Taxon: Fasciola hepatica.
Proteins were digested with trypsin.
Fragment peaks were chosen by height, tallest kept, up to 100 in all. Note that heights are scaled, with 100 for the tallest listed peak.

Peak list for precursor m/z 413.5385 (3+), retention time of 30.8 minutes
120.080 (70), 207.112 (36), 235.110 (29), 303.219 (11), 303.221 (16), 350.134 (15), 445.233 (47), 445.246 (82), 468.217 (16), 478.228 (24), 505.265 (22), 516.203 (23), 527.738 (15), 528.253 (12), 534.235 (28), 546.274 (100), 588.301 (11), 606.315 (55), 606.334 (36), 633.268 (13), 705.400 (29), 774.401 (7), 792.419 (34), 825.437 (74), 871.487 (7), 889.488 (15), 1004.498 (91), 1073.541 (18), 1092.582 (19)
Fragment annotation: 303.22 is y2 +RK, 505.27 is y4 +SD, 606.32 is y5 +T, 705.40 is y6 +V, 792.42 is y7 +S, 889.49 is y8 +P, 445.25 is y8²⁺, 1004.50 is y9 +D, 546.27 is y10²⁺ +S, 235.11 is b2 +FS, 350.13 is b3 +D, 588.30 is y5-H2O, 774.40 is y7-H2O, 871.49 is y8-H2O, 1073.54 is y10-H2O, 516.20 is b5-H2O, 207.11 is a2, 120.08 is Imm-F
Potential peptides:
#1 FSDPSVTSDRK: 99%
Chemical formula: C52H83N15O20 | Theoretical neutral mass: 1237.5939 Da | Explained intensity: 69% | Bonds covered: 8 of 10 | Organism: Fasciola hepatica | Observed mass: 1237.594 Da